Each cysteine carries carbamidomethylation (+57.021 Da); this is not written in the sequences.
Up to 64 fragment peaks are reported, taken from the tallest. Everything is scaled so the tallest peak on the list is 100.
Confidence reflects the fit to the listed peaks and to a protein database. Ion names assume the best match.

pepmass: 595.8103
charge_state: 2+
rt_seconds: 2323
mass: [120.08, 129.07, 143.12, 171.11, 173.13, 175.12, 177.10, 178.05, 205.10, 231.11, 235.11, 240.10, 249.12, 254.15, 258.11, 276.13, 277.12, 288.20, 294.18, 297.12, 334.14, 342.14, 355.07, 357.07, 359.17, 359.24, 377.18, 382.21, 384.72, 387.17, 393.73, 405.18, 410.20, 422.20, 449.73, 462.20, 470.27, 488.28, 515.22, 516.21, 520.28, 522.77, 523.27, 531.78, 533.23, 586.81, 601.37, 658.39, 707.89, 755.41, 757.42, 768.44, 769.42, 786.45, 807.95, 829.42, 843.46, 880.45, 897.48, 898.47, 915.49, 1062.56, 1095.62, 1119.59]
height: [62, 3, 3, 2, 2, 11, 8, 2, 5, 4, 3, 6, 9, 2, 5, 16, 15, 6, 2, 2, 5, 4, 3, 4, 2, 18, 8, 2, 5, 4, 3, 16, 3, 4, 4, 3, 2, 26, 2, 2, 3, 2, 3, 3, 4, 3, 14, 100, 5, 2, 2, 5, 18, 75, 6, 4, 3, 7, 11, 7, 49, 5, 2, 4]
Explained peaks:
mz,ion
175.12,y1
288.20,y2
601.37,y5
786.45,y7
393.73,y7++
277.12,b2
405.18,b3
462.20,b4
768.44,y7-H2O
769.42,y7-NH3
384.72,y7-H2O++
897.48,y8-NH3
522.77,y9-NH3++
387.17,b3-H2O
249.12,a2
377.18,a3
586.81,prec-H2O++
240.10,int QE-H2O
258.11,int QE
276.13,int FQ
120.08,imm. F
Best match: EFQGQEAILR
P(correct): 0.98
PTMs: none; Mass error: -2.6 ppm; Backbone bonds with an ion: 6 of 9; From protein: Protein FAM184A (FAM184A, Q8NB25); Species: Homo sapiens; Order not shown by the fragments: E1-F2, E6-I8

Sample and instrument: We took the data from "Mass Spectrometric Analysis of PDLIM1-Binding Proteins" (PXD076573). Derived from Homo sapiens. Conditions of this sample: strain: HTR8/SVneo; material: cell lysate; extract: immunoprecipitation (protein A/G beads), SDS-PAGE. Proteins were subjected to digestion with trypsin. Fragmentation was carried out by HCD, with LTQ Orbitrap Elite as the instrument.